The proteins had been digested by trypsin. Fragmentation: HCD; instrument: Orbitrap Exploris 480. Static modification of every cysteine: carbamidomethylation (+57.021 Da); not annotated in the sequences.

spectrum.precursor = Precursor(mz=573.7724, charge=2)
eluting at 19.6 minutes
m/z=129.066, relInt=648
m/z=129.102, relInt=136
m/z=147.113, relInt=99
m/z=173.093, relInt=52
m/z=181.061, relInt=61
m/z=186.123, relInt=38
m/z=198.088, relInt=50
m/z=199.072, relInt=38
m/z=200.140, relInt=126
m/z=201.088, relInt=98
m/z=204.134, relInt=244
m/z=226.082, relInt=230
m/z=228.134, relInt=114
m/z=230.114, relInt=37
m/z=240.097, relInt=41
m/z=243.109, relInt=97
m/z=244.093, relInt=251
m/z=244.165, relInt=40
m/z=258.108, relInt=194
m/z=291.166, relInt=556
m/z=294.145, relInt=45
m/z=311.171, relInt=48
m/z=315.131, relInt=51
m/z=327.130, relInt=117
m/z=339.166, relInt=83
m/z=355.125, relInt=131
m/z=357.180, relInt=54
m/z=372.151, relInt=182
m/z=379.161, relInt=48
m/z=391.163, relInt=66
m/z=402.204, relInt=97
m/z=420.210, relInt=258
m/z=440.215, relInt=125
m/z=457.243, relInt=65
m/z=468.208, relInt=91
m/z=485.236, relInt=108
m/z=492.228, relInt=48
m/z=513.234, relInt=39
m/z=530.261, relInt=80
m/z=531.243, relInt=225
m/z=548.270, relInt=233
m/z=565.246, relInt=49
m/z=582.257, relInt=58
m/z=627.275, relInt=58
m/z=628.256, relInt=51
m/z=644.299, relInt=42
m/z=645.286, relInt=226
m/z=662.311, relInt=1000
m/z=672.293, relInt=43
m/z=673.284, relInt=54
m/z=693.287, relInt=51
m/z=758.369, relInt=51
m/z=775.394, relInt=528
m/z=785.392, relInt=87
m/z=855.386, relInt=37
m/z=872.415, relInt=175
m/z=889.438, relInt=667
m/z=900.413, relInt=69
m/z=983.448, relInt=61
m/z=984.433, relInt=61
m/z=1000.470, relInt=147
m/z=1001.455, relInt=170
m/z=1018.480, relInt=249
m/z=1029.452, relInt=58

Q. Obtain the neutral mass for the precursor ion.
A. 1145.530 Da; that is (m/z − 1.00728) times 2.

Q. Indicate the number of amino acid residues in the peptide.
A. Residues: 11.

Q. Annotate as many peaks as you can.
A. 129.066 = b2, 129.102 = y1-H2O, 147.113 = y1, 173.093 = internal-AE-CO, 186.123 = y2-H2O, 200.140 = internal-NL-CO, 201.088 = internal-AE, 204.134 = y2, 226.082 = internal-EN-H2O, 228.134 = internal-NL, 230.114 = a3, 240.097 = b3-H2O, 243.109 = internal-NQ, 244.093 = internal-EN, 258.108 = b3, 291.166 = y3, 315.131 = internal-AEN, 355.125 = b4-NH3, 372.151 = b4, 420.210 = y4, 457.243 = a5, 468.208 = b5-NH3, 485.236 = b5, 530.261 = y5-H2O, 531.243 = y5-NH3, 548.270 = y5, 582.257 = b6-NH3, 644.299 = y6-H2O, 645.286 = y6-NH3, 662.311 = y6, 758.369 = y7-NH3, 775.394 = y7, 872.415 = y8-NH3, 889.438 = y8, 1000.470 = y9-H2O, 1001.455 = y9-NH3, 1018.480 = y9

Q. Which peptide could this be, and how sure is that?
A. GAENLNQESGK 0.99

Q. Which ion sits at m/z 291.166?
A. Assignment for m/z 291.166: y3, i.e. the last 3 residues (SGK), charge 1+.

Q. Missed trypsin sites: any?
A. Zero.

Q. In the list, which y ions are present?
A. y1, y2, y3, y4, y5, y6, y7, y8 and y9.